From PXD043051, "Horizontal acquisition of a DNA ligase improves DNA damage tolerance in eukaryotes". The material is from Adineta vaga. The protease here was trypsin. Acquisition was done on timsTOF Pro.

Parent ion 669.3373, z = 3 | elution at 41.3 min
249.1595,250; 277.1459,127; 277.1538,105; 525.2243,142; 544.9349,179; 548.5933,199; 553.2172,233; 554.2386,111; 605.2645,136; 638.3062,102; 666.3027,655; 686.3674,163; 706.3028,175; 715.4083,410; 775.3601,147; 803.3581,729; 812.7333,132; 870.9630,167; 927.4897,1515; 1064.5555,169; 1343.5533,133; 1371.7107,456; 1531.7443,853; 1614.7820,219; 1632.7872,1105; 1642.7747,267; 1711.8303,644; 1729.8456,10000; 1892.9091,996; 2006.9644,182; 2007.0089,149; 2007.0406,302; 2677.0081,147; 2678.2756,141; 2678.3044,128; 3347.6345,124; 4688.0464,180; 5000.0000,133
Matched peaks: 715.4083 [y6+], 927.4897 [y8+ +PD], 1064.5555 [y9+ +H], 1371.7107 [y12+ +GHL], 686.3674 [y12++], 1531.7443 [y13+ +C[Carbamidomethyl]], 1632.7872 [y14+ +T], 544.9349 [y14+++], 1729.8456 [y15+ +P], 1892.9091 [y16+ +Y], 277.1538 [b2+ +LY], 1614.7820 [y14-H2O+], 1711.8303 [y15-H2O+], 249.1595 [a2+], 553.2172 [int. PTC[Carbamidomethyl]GH], 666.3027 [int. PTC[Carbamidomethyl]GHL]
Candidate: LYPTC[Carbamidomethyl]GHLHPDGLQELR 0.99
Modified residues: carbamidomethylation on C5
Molecular formula: C88H136N26O26S
Intensity explained: 82%
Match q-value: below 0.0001
Observed mass: 2004.990 Da
Residues whose order the peaks leave open: G6-L8, P10-D11, G12-R17